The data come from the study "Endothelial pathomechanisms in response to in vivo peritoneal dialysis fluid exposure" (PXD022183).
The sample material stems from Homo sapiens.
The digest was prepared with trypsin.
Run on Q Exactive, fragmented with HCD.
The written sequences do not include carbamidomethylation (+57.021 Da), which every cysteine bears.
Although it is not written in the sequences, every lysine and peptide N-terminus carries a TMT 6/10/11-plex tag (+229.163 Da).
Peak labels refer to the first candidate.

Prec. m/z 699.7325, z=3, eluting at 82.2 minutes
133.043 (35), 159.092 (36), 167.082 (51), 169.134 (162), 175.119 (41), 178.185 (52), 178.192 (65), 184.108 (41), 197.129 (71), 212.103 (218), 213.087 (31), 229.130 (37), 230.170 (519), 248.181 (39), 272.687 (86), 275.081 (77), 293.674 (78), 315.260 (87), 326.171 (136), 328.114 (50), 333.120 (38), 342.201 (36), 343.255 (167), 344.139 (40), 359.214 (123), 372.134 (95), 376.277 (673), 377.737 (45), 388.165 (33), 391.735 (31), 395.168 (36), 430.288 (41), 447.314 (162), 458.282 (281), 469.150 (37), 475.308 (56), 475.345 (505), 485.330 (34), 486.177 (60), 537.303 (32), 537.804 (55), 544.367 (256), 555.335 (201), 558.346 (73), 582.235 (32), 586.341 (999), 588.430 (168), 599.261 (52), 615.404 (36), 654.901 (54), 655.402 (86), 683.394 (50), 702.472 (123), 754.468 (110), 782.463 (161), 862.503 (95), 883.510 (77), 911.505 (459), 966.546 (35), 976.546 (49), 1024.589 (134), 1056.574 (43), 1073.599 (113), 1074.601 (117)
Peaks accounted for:
376.277  y1 +K
475.345  y2 +V
588.430  y3 +L
702.472  y4 +N
862.503  y5 +C
976.546  y6 +N
1073.599  y7 +P
537.303  y7 2+
359.214  b1 +E
458.282  b2 +V
586.341  b3 +Q
683.394  b4 +P
782.463  b5 +V
911.505  b6 +E
1024.589  b7 +L
1056.574  y7-NH3
430.288  a2
558.346  a3
655.402  a4
754.468  a5
883.510  a6
169.134  internal PV-CO
184.108  internal PN-CO
197.129  internal PV
212.103  internal PN
275.081  internal NC
326.171  internal PVE
342.201  internal VEL
372.134  internal PNC
388.165  internal CNL
486.177  internal PNCN
599.261  internal PNCNL
133.043  imm C(cam)
230.170  cleaved tag
1074.601  y7 M+1
Suggested sequence: EVQPVELPNCNLVK (confidence 99%)
Mods: only the fixed ones; Monoisotopic mass: 2096.1706 Da; Cleavages seen: 13 of 13; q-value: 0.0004; Taxon: Homo sapiens; Order not fixed by the main ion series: none